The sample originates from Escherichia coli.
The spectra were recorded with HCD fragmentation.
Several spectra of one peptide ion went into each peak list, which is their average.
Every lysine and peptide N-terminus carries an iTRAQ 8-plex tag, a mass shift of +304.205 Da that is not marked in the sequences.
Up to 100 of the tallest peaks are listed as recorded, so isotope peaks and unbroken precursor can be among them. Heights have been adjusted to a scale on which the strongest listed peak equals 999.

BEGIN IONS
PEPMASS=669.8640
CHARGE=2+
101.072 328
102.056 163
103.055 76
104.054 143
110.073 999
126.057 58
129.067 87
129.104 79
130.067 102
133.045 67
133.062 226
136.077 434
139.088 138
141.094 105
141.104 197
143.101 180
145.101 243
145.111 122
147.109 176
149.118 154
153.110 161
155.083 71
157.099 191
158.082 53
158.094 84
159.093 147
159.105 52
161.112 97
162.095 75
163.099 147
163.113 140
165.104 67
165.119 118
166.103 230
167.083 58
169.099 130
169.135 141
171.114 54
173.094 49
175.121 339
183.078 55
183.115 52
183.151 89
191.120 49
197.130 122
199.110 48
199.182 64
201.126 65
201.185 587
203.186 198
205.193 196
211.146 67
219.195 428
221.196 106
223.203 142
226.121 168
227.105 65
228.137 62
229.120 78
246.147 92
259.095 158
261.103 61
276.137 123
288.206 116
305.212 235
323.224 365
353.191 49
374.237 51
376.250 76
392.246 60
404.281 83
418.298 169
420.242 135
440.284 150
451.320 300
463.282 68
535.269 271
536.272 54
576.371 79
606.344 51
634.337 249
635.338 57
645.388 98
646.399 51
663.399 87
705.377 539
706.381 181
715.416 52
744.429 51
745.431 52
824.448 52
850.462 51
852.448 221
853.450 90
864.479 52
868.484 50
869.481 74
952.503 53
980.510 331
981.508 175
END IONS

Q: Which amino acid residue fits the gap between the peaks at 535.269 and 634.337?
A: The difference is 99.068, which corresponds to valine (V), residue mass 99.068.

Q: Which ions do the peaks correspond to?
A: 101.07 immonium Q, 133.06 y1, 228.14 y2-H2O, 229.12 y2-NH3, 246.15 y2, 305.21 whole tag, 392.25 a1, 420.24 b1, 535.27 b2, 536.27 b2 M+1, 606.34 a3, 634.34 b3, 635.34 b3 M+1, 705.38 b4, 706.38 b4 M+1, 824.45 a5, 852.45 b5, 853.45 b5 M+1, 952.50 a6, 980.51 b6, 981.51 b6 M+1

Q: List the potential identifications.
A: DDVAFQIIN - 0.99